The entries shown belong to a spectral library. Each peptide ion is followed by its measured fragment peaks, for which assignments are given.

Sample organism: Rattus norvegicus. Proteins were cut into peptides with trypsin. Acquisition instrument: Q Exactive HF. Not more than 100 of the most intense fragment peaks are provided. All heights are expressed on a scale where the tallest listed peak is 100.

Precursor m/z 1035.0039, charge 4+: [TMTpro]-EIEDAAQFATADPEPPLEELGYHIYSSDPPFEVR
1. (110.071 3) [imm H]
2. (120.081 15) [imm F]
3. (145.097 1) [internal-AT-CO]
4. (155.081 1) [internal-AT-H2O]
5. (173.092 2) [internal-AT]
6. (175.119 2) [y(1)]
7. (191.118 1) [internal-FA-CO]
8. (199.108 2) [internal-PE-CO]
9. (200.103 5) [internal-AQ]
10. (219.113 1) [internal-FA]
11. (227.102 4) [internal-PE]
12. (245.077 1) [internal-ED]
13. (248.139 1) [internal-QF-CO]
14. (274.187 4) [y(2)]
15. (276.135 1) [internal-QF]
16. (288.119 2) [internal-TAD]
17. (302.150 4) [internal-FAT-H2O]
18. (308.197 2) [internal-PPL]
19. (320.160 1) [internal-FAT]
20. (324.156 1) [internal-PEP]
21. (341.145 1)
22. (347.171 2) [internal-AQF]
23. (359.155 1) [internal-ATAD]
24. (434.257 4) [b(1)]
25. (437.239 3) [internal-EPPL]
26. (488.214 2)
27. (506.225 1)
28. (547.341 6) [b(2)]
29. (566.282 3) [internal-PPLEE]
30. (647.352 2) [y(5)]
31. (676.384 8) [b(3)]
32. (679.367 2) [internal-PPLEEL]
33. (684.371 1)
34. (727.377 3) [y(6)-NH3]
35. (736.389 1)
36. (744.404 100) [y(6)]
37. (773.402 1) [b(4)-H2O]
38. (791.411 33) [b(4)]
39. (844.438 2) [b(5)-H2O]
40. (862.447 44) [b(5)]
41. (871.457 1)
42. (899.451 3)
43. (905.486 1) [a(6)]
44. (915.474 2) [b(6)-H2O]
45. (933.485 41) [b(6)]
46. (946.463 1) [y(8)]
47. (950.512 3)
48. (1008.514 2)
49. (1043.533 2) [b(7)-H2O]
50. (1061.544 27) [b(7)]
51. (1149.595 4)
52. (1196.558 7) [y(10)]
53. (1208.612 13) [b(8)]
54. (1262.607 2)
55. (1279.650 3) [b(9)]
56. (1309.642 3) [y(11)]
57. (1312.658 2)
58. (1362.685 1) [b(10)-H2O]
59. (1380.694 2) [b(10)]
60. (1405.729 1)
61. (1446.701 4) [y(12)]
62. (1504.698 2)
63. (1548.750 1) [b(12)-H2O]
64. (1566.763 2) [b(12)]
65. (1583.737 1)
66. (1601.749 15)
67. (1609.766 1) [y(13)]
68. (1666.786 3) [y(14)]
69. (1779.871 2) [y(15)]
70. (1827.843 4)
71. (1908.914 1) [y(16)]
72. (2037.959 1) [y(17)]
73. (2248.092 5) [y(19)]
74. (2327.130 3) [y(20)-H2O]
75. (2345.145 45) [y(20)]
76. (2456.180 1) [y(21)-H2O]
77. (2535.216 1)
78. (2571.241 11) [y(22)]
79. (2686.269 2) [y(23)]
80. (3103.543 1)
Conf.: almost certain

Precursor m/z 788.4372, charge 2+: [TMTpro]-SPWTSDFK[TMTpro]
1. (125.071 1)
2. (159.092 2) [imm W]
3. (173.150 2)
4. (175.119 1)
5. (179.170 1)
6. (230.170 13)
7. (232.177 3)
8. (233.180 5)
9. (248.193 2)
10. (256.144 4) [internal-PW-CO]
11. (284.139 5) [internal-PW]
12. (305.214 12) [intact tag]
13. (348.257 1)
14. (362.236 2)
15. (364.251 13) [a(1)]
16. (374.235 3)
17. (385.187 1) [internal-PWT]
18. (388.288 2)
19. (391.243 2)
20. (392.246 56) [b(1)]
21. (427.300 2)
22. (442.268 1)
23. (451.320 15) [y(1)]
24. (472.218 1) [internal-PWTS]
25. (569.236 1)
26. (587.245 5) [internal-PWTSD]
27. (592.817 3) [y(7)(2+)]
28. (597.385 1)
29. (598.388 34) [y(2)]
30. (647.384 9) [a(3)]
31. (649.366 2)
32. (651.365 1)
33. (675.378 11) [b(3)]
34. (706.319 1)
35. (713.416 9) [y(3)]
36. (732.400 1)
37. (734.314 1) [internal-PWTSDF]
38. (746.376 1)
39. (748.430 2) [a(4)]
40. (758.414 1) [b(4)-H2O]
41. (776.426 10) [b(4)]
42. (779.431 6) [parent-H2O(2+)]
43. (782.437 2) [y(4)-H2O]
44. (800.447 20) [y(4)]
45. (823.366 2)
46. (845.444 2) [b(5)-H2O]
47. (863.458 5) [b(5)]
48. (880.418 3)
49. (883.482 2) [y(5)-H2O]
50. (901.494 24) [y(5)]
51. (924.560 1)
52. (925.564 4)
53. (952.452 2)
54. (955.464 4)
55. (960.475 2) [b(6)-H2O]
56. (978.485 23) [b(6)]
57. (1011.491 1)
58. (1023.489 7)
59. (1027.502 9)
60. (1029.507 8)
61. (1087.575 6) [y(6)]
62. (1097.560 3) [a(7)]
63. (1110.521 1)
64. (1116.541 2)
65. (1125.554 6) [b(7)]
66. (1143.562 2)
67. (1166.618 3) [y(7)-H2O]
68. (1184.627 54) [y(7)]
69. (1191.582 2)
70. (1255.591 1)
71. (1271.659 9)
72. (1328.683 1)
73. (1343.690 4)
74. (1346.701 6)
75. (1385.712 2)
76. (1388.717 2)
77. (1396.721 1)
78. (1397.713 5)
79. (1402.732 12)
80. (1413.794 2)
81. (1414.723 39)
82. (1417.732 51)
83. (1420.744 47)
84. (1531.838 1)
85. (1575.862 100) [parent]
Conf.: almost certain

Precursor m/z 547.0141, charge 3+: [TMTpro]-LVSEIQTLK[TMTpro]
1. (110.071 2)
2. (116.070 2)
3. (119.049 2)
4. (120.081 43)
5. (136.076 45)
6. (158.092 2)
7. (167.081 3)
8. (171.076 2)
9. (175.119 13)
10. (185.092 3)
11. (187.144 5) [internal-TL-CO]
12. (191.118 2)
13. (195.076 2)
14. (195.113 2)
15. (197.128 2) [internal-TL-H2O]
16. (199.071 4) [internal-SE-H2O]
17. (212.103 6) [internal-QT-H2O]
18. (213.087 2)
19. (215.139 2) [internal-TL]
20. (217.082 3) [internal-SE]
21. (221.128 5)
22. (230.113 2) [internal-QT]
23. (230.170 6)
24. (233.180 2)
25. (242.150 3) [internal-IQ]
26. (268.129 4)
27. (272.139 3)
28. (273.119 2)
29. (280.166 3)
30. (282.144 3)
31. (290.146 23)
32. (293.698 2)
33. (305.214 10) [intact tag]
34. (323.225 4)
35. (325.187 2)
36. (356.221 5)
37. (362.236 2)
38. (365.182 2)
39. (383.192 3)
40. (388.288 3)
41. (390.304 10) [a(1)]
42. (397.740 2)
43. (405.173 3)
44. (406.746 2)
45. (417.295 4)
46. (418.298 48) [b(1)]
47. (434.257 4)
48. (450.317 5)
49. (451.320 60) [y(1)]
50. (461.304 2)
51. (499.294 4)
52. (506.220 11)
53. (517.367 22) [b(2)]
54. (537.372 5)
55. (559.246 3)
56. (564.364 5)
57. (564.403 27) [y(2)]
58. (565.367 41)
59. (577.257 25)
60. (586.388 15) [b(3)-H2O]
61. (604.399 19) [b(3)]
62. (614.383 5)
63. (622.336 2)
64. (647.442 2) [y(3)-H2O]
65. (665.451 27) [y(3)]
66. (700.435 4)
67. (705.446 13) [a(4)]
68. (710.435 2)
69. (711.436 23)
70. (715.431 15) [b(4)-H2O]
71. (724.326 17)
72. (728.430 12)
73. (732.439 4)
74. (733.441 100) [b(4)]
75. (758.472 5)
76. (775.500 8) [y(4)-H2O]
77. (776.484 7) [y(4)-NH3]
78. (793.510 7) [y(4)]
79. (797.451 11)
80. (812.483 3)
81. (815.462 4)
82. (818.530 4) [a(5)]
83. (825.373 6)
84. (846.525 23) [b(5)]
85. (876.383 6)
86. (898.500 7)
87. (899.515 4)
88. (912.405 6)
89. (916.510 3)
90. (932.483 2)
91. (933.484 3)
92. (938.500 3)
93. (974.583 3) [b(6)]
94. (996.569 3)
95. (1057.622 3) [b(7)-H2O]
96. (1093.620 15)
97. (1253.677 5)
98. (1296.718 2)
99. (1324.714 4)
100. (1453.755 3)
Conf.: almost certain